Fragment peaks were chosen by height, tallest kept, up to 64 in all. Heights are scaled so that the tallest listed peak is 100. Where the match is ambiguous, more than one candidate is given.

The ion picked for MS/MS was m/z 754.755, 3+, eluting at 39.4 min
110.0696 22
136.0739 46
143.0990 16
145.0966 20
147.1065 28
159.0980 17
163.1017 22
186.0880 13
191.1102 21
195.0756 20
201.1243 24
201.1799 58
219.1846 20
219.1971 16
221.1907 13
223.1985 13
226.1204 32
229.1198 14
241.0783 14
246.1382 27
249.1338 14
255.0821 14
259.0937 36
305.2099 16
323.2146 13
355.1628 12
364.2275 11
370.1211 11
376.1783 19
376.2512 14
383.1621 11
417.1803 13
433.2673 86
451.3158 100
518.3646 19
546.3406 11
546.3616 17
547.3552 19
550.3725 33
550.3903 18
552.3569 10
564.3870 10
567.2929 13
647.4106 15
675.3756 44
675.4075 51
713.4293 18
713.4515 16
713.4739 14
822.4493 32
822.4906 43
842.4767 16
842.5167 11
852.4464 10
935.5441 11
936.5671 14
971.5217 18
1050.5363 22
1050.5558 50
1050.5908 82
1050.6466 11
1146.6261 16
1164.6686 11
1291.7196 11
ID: [+304.2054]-QLEFIDIQEEYVK[+304.2054] (confidence 99%)
Modified residues: an iTRAQ 8-plex tag on the N-terminus and an iTRAQ 8-plex tag on K13 | Theoretical neutral mass: 2261.2405 Da | Intensity explained: 36% | Bond coverage: 10 of 12 | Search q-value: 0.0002 | Organism: Arachis hypogaea | Precursor neutral mass: 2261.243 Da
Peaks accounted for: 136.0739 = Imm-Y, 305.2099 = cleaved tag, 433.2673 = b1, 451.3158 = y1, 518.3646 = a2, 546.3616 = b2, 550.3903 = y2, 647.4106 = a3, 675.4075 = b3, 713.4515 = y3, 842.4767 = y4, 935.5441 = b5, 971.5217 = y5, 1050.5908 = b6, 1146.6261 = b7-NH3, 1291.7196 = b8

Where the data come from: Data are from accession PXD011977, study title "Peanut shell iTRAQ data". organism=Arachis hypogaea. Sample conditions: run type: fraction series; material: shell; extract: high-pH reversed-phase peptide fraction; itraq channels: mixed treatment conditions. Digest: trypsin. For these measurements the instrument was TripleTOF 5600.